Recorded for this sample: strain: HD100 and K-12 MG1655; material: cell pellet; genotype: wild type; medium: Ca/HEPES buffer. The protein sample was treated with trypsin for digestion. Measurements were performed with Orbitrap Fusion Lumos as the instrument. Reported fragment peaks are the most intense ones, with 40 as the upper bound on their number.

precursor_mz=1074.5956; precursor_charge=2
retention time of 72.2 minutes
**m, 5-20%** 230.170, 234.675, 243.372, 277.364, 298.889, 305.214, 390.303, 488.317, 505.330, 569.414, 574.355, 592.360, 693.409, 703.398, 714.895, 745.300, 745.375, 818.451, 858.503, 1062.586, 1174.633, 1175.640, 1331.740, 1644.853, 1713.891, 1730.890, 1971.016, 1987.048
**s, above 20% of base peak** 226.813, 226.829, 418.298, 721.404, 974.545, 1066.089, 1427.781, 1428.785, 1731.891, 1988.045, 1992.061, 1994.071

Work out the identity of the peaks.
488.32 [y4], 858.50 [y7 +QLE], 1174.63 [y10 +SQT], 1427.78 [y13 +PGV], 1730.89 [y16 +SSE], 418.30 [b1 +(+304.21)-L], 505.33 [b2 +S], 592.36 [b3 +S], 721.40 [b4 +E], 818.45 [b5 +P], 974.55 [b7 +GV], 574.36 [b3-18], 703.40 [b4-18], 390.30 [a1], 693.41 [a4], 1066.09 [parent-17^2], 305.21 [cleaved tag], 1428.79 [y13+i]

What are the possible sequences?
(+304.21)-LSSEPGVSQTQLEILSR [firm, 99%]

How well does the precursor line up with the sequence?
Theoretical m/z = 1074.5952, thus error = +0.4 ppm.

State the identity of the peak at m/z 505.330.
Identity of m/z 505.330: b2 - the first 2 residues (LS), charge 1+.

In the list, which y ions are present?
y4, y7, y10, y13 and y16.

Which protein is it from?
ASP external chaperone domain-containing protein (Bd0375, Q6MQT5), residues 224 to 240.